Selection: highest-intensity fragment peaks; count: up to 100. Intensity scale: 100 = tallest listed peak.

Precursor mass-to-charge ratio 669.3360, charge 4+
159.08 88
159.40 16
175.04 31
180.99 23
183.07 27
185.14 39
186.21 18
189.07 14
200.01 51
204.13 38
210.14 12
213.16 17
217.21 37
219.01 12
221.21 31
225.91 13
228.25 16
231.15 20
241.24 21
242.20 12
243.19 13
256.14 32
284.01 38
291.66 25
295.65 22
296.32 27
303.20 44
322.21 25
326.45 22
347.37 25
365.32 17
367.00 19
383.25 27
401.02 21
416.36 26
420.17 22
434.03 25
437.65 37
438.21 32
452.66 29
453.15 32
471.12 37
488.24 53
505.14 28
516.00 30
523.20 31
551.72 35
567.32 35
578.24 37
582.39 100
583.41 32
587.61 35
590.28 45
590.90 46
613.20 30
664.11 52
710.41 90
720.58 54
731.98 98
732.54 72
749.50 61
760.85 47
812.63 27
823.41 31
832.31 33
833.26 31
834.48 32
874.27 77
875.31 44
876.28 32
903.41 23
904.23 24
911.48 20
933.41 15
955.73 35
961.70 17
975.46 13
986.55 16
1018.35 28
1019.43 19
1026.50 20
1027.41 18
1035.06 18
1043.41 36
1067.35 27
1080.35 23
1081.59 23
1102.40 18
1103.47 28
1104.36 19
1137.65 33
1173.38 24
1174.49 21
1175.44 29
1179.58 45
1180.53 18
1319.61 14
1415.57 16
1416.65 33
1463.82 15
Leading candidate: VKHWITFNE[+57.0215]PWVFSHAGYDVGK (weak); else VKHWITFNEPWVFSH[+57.0215]AGYDVGK (very weak)
Precursor neutral mass: 2673.315 Da
Fragment ions for the leading candidate:
y13 2+ 731.98
immonium W 159.08
y13 3+ 488.24
y11 2+ 590.28
y11 1179.58
y3 303.20
y2 204.13
y16 2+ 955.73
b3 2+ 183.07
b6 2+ 383.25
y10 1080.35
b8 1026.50
y11 13C 1180.53
b3 365.32
b2 228.25
y9 933.41

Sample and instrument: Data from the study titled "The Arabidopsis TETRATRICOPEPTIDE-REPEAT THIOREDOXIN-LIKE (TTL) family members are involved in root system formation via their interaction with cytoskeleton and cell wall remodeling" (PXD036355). Sample: Arabidopsis thaliana. Recorded for this sample: material: seedlings (2-week-old); extract: anti-GFP immunoprecipitate. Proteins were digested with trypsin. Data were collected on Orbitrap Fusion. Fragment m/z values are accurate only to about 0.5.